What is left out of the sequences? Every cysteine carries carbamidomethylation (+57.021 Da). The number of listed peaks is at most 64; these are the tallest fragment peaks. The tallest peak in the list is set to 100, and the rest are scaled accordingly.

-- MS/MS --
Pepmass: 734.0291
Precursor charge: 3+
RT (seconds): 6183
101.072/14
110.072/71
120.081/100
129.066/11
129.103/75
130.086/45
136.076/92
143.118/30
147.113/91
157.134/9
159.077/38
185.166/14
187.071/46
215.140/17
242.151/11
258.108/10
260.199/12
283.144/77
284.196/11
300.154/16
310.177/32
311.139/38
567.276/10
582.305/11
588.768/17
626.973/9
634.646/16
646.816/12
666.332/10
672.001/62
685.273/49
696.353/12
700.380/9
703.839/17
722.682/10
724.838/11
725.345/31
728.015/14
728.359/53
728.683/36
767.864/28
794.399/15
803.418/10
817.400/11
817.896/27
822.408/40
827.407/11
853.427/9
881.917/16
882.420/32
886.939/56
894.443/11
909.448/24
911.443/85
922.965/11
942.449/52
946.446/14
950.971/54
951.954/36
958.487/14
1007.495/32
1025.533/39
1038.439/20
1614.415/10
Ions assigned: y1 +K (147.113) | y2 +Y (310.177) | y4 +EQ (567.276) | y6 +QV (794.399) | y7 +D (909.448) | y13(2+) (822.408) | y14(2+) +E (886.939) | y15(2+) +Q (950.971) | y16(2+) +L (1007.495) | y16(3+) (672.001) | b2 +DA (187.071) | b3 +L (300.154) | b9 (1025.533) | b12(2+) +HED (703.839) | b13(2+) +Q (767.864) | b14(2+) +V (817.400) | b15(2+) +E (881.917) | y1-H2O (129.103) | y1-NH3 (130.086) | y15-NH3(2+) (942.449) | a2 (159.077) | precursor-H2O(3+) (728.015) | precursor-NH3(3+) (728.359) | LQ internal (242.151) | QE internal (258.108) | immonium Q (101.072) | immonium H (110.072) | immonium Y (136.076) | b15(2+) isotope (882.420)
Peptide matches: {"DALQELRAQHEDQVEQYK": "very high"}
Chemical formula: C93H146N28O34
Matched intensity: 58%
Protein: Prelamin-A/C (LMNA, P02545)
Location: 243-260

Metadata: organism=Homo sapiens. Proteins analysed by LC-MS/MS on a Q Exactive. Conditions of this sample: method: Q Exactive, LC-MS/MS. The peptide ions were fragmented by HCD.